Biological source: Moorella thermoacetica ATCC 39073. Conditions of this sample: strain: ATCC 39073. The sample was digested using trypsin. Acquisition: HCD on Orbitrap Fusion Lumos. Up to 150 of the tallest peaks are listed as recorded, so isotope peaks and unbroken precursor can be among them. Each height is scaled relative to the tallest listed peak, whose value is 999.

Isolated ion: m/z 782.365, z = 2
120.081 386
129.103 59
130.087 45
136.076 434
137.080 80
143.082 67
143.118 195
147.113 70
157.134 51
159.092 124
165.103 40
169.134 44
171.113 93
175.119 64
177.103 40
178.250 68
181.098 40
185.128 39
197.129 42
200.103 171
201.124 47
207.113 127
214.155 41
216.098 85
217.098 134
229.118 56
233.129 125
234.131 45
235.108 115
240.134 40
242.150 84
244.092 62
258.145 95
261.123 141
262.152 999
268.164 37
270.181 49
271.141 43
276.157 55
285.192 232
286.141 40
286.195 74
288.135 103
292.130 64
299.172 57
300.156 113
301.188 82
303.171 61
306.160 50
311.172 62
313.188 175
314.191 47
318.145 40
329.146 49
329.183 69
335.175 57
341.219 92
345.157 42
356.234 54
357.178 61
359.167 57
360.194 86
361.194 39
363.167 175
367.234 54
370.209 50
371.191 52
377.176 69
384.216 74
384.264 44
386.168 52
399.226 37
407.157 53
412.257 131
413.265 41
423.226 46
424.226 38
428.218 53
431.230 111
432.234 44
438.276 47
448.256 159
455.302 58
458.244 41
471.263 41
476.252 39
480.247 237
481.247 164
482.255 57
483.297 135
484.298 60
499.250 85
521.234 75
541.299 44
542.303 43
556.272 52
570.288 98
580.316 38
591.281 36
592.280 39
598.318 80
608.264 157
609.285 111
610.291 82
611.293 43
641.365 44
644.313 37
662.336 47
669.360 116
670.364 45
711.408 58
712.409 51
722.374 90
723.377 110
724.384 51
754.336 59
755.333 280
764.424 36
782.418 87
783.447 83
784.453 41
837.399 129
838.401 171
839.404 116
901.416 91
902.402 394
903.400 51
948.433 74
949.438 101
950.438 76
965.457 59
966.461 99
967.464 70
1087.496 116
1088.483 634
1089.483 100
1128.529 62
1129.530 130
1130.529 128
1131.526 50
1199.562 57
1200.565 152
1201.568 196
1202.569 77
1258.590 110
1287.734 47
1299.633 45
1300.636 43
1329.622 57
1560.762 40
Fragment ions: y_1 +R at 175.119, y_2 +S at 262.152, y_3 +N(deam) at 377.176, y_5 +GS at 521.234, y_6 +S at 608.264, y_7 +F at 755.333, y_8 +F at 902.402, y_9 +W at 1088.483, y_10 +I at 1201.568, y_11 +G at 1258.590, y_12 +A at 1329.622, b_2 +FS at 235.108, b_4 +AG at 363.167, b_5 +I at 476.252, b_6 +W at 662.336, y_3-H2O at 359.167, y_10-H2O^2 at 592.280, b_2-H2O at 217.098, b_3-H2O at 288.135, b_4-H2O at 345.157, b_5-H2O at 458.244, a_2 at 207.113, a_4 at 335.175, a_5 at 448.256, int(SAG) at 216.098, int(AGI) at 242.150, int(FSG) at 292.130, int(SAGI) at 329.183, F immonium at 120.081, W immonium at 159.092, y_8 13C at 903.400, y_9 13C at 1089.483, y_10 13C at 1202.569
Call: FSAGIWFFSGSN(deam)SR
Confidence: confident, 99%
Lower-ranked matches: none found
Matched intensity: 37%
Residues whose order the peaks leave open: F1-S2, G10-S11